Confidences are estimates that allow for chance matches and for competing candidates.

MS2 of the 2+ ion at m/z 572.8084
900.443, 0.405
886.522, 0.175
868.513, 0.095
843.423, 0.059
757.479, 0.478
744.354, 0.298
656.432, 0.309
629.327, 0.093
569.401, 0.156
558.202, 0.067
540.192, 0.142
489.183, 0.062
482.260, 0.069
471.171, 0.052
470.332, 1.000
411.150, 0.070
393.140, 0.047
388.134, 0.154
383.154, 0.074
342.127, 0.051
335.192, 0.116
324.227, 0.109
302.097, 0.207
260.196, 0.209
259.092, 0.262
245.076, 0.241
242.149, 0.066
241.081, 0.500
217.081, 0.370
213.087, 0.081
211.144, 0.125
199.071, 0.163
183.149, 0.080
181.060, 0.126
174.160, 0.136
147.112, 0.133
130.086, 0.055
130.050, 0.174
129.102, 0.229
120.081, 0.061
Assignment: [+42.0106]-SEETSVPILK 99%
Mods: acetylation on the N-terminus; Chemical formula: C50H85N11O19; Theoretical neutral mass: 1143.6023 Da; Precursor error: -0.1 ppm; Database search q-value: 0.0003; Protein match: Dynein light chain (CAALFM_C201440CA, A0A1D8PGE0); Protein positions: 2-11; Observed mass: 1143.602 Da; Residues whose order the peaks leave open: P7-I8
What each peak is: 147.112 = y1 +K, 260.196 = y2 +L, 470.332 = y4 +PI, 569.401 = y5 +V, 656.432 = y6 +S, 757.479 = y7 +T, 886.522 = y8 +E, 130.050 = b1 +[+42.0106]-S, 259.092 = b2 +E, 388.134 = b3 +E, 489.183 = b4 +T, 129.102 = y1-18, 130.086 = y1-17, 868.513 = y8-18, 241.081 = b2-18, 471.171 = b4-18, 558.202 = b5-18, 183.149 = internal PI-28, 211.144 = internal PI, 324.227 = internal PIL
Further peaks fit a co-eluting peptide: DEGVDFFSTK/2 at m/z 572.76, with 245.076 = b2, 302.097 = b3, 335.192 = y3, 482.260 = y4, 629.327 = y5, 744.354 = y6, 843.423 = y7, 900.443 = y8

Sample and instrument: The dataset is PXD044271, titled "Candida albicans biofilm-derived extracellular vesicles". Biological source: Candida albicans. The sample: strain: SC5314; material: biofilm-derived extracellular vesicles; medium: RPMI 1640 with HEPES; time: 48 h biofilm growth. Cleaved with trypsin. MS/MS acquired on Q Exactive HF.